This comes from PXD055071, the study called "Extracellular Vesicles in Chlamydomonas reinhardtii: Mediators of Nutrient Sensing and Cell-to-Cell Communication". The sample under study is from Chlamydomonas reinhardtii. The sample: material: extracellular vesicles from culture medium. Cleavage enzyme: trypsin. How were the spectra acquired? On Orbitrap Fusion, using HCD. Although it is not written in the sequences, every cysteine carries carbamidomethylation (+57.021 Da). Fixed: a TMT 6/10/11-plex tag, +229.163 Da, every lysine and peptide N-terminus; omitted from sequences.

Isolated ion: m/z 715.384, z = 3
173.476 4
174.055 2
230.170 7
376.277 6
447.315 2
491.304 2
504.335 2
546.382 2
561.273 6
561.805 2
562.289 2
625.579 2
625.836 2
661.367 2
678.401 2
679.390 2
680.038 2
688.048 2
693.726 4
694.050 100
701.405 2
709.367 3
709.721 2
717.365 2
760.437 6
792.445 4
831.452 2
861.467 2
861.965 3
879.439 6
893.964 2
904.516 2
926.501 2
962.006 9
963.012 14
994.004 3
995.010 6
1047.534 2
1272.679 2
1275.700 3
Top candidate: ESDVGLAM(+15.99)GIAGTEVAK with a sodium ion in place of a proton (+21.982 Da); the site is not settled
Probability: 40%
Neutral mass: 2143.130 Da
Interpreted peaks: 376.277 [y1 +K], 447.315 [y2 +A], 546.382 [y3 +V], 792.445 [y14++], 561.273 [b3 +ESD], 717.365 [b5 +VG], 679.390 [y4-H2O], 760.437 [y14-CH4SO++], 694.050 [p-CH4SO+++], 230.170 [tag ion]